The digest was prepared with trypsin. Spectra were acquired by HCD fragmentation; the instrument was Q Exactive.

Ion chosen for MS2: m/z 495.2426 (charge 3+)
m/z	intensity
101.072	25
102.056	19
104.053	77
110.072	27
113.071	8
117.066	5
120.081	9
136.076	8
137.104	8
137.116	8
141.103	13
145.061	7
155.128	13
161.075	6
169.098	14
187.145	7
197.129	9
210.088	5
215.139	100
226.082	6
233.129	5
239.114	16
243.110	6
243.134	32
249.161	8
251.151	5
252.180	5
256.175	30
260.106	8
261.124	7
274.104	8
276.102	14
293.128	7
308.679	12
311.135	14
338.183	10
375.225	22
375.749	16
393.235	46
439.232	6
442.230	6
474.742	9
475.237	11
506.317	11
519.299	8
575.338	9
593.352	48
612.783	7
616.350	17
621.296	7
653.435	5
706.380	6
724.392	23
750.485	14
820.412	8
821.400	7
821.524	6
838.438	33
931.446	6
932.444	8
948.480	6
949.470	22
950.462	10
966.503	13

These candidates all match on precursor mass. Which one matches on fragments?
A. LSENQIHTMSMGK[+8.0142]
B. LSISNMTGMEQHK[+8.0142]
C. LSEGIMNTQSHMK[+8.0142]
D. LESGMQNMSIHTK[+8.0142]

Best fit: D
Totals of matched b and y ions: 1 for A, 1 for B, 1 for C and 10 for D.

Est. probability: 99%
What each peak is: 155.128 y1; 256.175 y2; 393.235 y3; 506.317 y4; 593.352 y5; 724.392 y6; 838.438 y7; 966.503 y8; 621.296 y11^2; 243.134 b2; 137.116 y1-18; 375.225 y3-18; 575.338 y5-18; 706.380 y6-18; 948.480 y8-18; 949.470 y8-17; 474.742 y8-18^2; 475.237 y8-17^2; 612.783 y11-17^2; 215.139 a2; 117.066 SG-28 internal; 145.061 SG internal; 239.114 HT internal; 243.110 QN internal; 251.151 IH internal; 260.106 MQ internal; 274.104 ESG internal; 276.102 SGM internal; 338.183 SIH internal; 439.232 SIHT internal; 101.072 immonium Q; 102.056 immonium E; 104.053 immonium M; 110.072 immonium H